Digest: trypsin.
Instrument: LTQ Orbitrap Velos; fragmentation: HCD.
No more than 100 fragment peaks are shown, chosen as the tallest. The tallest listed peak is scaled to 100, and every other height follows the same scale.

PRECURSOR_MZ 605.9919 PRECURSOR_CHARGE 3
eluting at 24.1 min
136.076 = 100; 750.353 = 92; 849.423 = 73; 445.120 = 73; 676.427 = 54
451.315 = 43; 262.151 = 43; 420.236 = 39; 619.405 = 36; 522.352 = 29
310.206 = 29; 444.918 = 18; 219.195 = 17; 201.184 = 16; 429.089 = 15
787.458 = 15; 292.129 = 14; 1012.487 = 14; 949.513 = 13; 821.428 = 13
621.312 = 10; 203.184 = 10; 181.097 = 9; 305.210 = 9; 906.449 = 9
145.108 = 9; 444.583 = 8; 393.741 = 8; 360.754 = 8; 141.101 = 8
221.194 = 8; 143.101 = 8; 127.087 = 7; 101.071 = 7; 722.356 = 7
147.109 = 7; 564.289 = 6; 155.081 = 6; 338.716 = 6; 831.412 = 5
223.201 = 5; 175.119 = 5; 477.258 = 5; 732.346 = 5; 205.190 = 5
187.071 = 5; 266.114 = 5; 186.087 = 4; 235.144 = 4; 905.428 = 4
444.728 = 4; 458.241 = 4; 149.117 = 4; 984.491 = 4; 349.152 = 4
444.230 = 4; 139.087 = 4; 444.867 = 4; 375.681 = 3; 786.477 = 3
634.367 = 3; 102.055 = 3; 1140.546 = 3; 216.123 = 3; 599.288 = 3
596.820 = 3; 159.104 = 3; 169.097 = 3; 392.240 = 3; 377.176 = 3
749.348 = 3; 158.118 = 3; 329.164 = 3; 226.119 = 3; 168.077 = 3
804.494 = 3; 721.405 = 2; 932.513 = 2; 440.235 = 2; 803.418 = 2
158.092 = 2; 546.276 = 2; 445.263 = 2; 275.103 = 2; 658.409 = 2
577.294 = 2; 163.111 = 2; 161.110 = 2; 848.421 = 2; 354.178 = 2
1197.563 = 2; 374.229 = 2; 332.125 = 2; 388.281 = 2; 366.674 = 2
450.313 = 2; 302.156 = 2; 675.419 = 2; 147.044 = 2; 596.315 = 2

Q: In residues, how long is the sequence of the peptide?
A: Residues: 12.

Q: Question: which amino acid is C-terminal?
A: Residue: lysine (K).

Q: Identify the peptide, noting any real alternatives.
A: {"[+304.2054]-N[+0.9840]GSGEVYQGPAK[+304.2054]": "99%"}

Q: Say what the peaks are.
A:
- 451.315: y_1
- 522.352: y_2
- 619.405: y_3
- 310.206: y_3^2+
- 676.427: y_4
- 338.716: y_4^2+
- 420.236: b_1
- 477.258: b_2
- 564.289: b_3
- 621.312: b_4
- 750.353: b_5
- 849.423: b_6
- 1012.487: b_7
- 1140.546: b_8
- 1197.563: b_9
- 658.409: y_4-18
- 787.458: y_5-17
- 546.276: b_3-18
- 732.346: b_5-18
- 831.412: b_6-18
- 392.240: a_1
- 722.356: a_5
- 821.428: a_6
- 984.491: a_7
- 127.087: internal-GP-28
- 141.101: internal-PA-28
- 155.081: internal-GP
- 158.092: internal-QG-28
- 169.097: internal-PA
- 186.087: internal-QG
- 187.071: internal-GE
- 226.119: internal-GPA
- 292.129: internal-YQ
- 349.152: internal-YQG
- 354.178: internal-QGPA
- 101.071: imm(Q)
- 102.055: imm(E)
- 136.076: imm(Y)
- 305.210: tag ion

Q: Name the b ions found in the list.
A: b1, b2, b3, b4, b5, b6, b7, b8 and b9.

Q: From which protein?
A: Peroxisomal multifunctional enzyme type 2 (Hsd17b4, P97852, Rattus norvegicus), residues 669 to 680.

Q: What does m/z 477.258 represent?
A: m/z 477.258 is identified as b_2, representing the first 2 residues (NG), charge 1+.